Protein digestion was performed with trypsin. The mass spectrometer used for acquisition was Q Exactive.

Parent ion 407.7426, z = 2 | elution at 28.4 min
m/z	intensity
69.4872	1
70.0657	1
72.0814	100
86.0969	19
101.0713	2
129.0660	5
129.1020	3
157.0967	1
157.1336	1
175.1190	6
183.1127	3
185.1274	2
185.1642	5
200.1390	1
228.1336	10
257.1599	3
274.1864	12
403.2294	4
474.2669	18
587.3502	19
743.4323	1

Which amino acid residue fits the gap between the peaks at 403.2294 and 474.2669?
Observed difference: 71.0375. Matching residue: alanine (A). Residue mass: 71.0371.

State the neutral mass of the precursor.
Using (m/z − 1.00728) × 2, the mass is 813.471 Da.

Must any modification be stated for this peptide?
Nope.

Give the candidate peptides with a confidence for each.
1. AGVLAEVR: 99%

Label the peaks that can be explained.
72.0814 = Imm-V, 86.0969 = Imm-L/I, 101.0713 = a2, 129.0660 = b2, 129.1020 = internal GV-CO, 157.0967 = internal GV, 157.1336 = internal LA-CO, 175.1190 = y1, 185.1274 = internal LA, 200.1390 = a3, 228.1336 = b3, 257.1599 = y2-NH3, 274.1864 = y2, 403.2294 = y3, 474.2669 = y4, 587.3502 = y5, 743.4323 = y7